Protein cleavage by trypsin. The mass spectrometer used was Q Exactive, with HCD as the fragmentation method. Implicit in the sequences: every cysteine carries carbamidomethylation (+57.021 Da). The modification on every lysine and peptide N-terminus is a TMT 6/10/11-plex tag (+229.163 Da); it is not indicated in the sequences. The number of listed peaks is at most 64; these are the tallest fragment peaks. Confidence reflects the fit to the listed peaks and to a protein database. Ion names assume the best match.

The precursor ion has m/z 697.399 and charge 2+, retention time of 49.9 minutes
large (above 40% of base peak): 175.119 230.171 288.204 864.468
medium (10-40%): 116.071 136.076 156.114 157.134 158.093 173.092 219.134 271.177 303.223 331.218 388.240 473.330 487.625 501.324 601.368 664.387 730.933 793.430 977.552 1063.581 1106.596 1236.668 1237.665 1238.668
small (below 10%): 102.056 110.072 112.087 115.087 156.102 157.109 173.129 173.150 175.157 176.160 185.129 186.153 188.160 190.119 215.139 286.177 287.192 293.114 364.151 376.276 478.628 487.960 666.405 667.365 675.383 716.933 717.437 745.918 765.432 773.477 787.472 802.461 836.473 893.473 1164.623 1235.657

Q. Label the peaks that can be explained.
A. 175.119 [y(1)], 288.204 [y(2)], 601.368 [y(5)], 893.473 [y(7)], 1063.581 [y(9)], 331.218 [b(1)], 388.240 [b(2)], 501.324 [b(3)], 664.387 [b(4)], 793.430 [b(5)], 864.468 [b(6)], 977.552 [b(7)], 1106.596 [b(8)], 157.109 [y(1)-H2O], 158.093 [y(1)-NH3], 271.177 [y(2)-NH3], 303.223 [a(1)], 473.330 [a(3)], 765.432 [a(5)], 836.473 [a(6)], 157.134 [internal AL-CO], 185.129 [internal AL], 293.114 [internal YE], 364.151 [internal YEA], 102.056 [E immonium], 112.087 [R-NH3 immonium], 136.076 [Y immonium], 230.171 [cleaved tag]

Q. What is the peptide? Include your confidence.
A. TGIYEALELR (firm)

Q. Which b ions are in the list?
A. b1, b2, b3, b4, b5, b6, b7 and b8.